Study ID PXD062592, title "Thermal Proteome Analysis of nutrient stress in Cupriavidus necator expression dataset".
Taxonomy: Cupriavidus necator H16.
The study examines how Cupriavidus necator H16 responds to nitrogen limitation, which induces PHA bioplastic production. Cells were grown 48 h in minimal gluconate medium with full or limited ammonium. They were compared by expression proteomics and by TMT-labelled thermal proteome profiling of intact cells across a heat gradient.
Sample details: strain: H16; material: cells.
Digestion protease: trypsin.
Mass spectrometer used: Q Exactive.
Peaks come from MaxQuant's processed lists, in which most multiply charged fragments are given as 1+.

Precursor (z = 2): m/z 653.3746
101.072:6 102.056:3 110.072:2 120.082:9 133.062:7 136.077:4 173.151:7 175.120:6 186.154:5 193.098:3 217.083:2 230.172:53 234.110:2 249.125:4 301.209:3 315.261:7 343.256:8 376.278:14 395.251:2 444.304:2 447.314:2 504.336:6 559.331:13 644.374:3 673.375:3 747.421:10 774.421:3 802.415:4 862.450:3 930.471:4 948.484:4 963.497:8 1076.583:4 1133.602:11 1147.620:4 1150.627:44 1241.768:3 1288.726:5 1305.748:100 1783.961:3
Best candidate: [TMT6plex]-LTDNEQK[TMT6plex] (prob. 0.99)
Elemental formula: C50[13C]8H98N12[15N]2O19; Calculated monoisotopic mass: 1304.7342 Da; Share of listed intensity explained: 64%; Backbone bonds with an ion: 6 of 6; Protein: Isocitrate dehydrogenase [NADP] (icd2, Q0JZW1); Position in protein: 694-700; Measured neutral mass: 1304.735 Da; Order taken from the database: none
Interpreted peaks: 1305.748 parent | 230.172 whole tag | 376.278 y1 | 559.331 b3 | 747.421 y4 | 963.497 y6 | 343.256 b1 | 315.261 a1 | 101.072 imm. Q | 504.336 y2 | 930.471 b6 | 802.415 b5 | 862.450 y5 | 102.056 imm. E | 673.375 b4 | 644.374 parent-H2O²⁺ | 774.421 a5 | 444.304 b2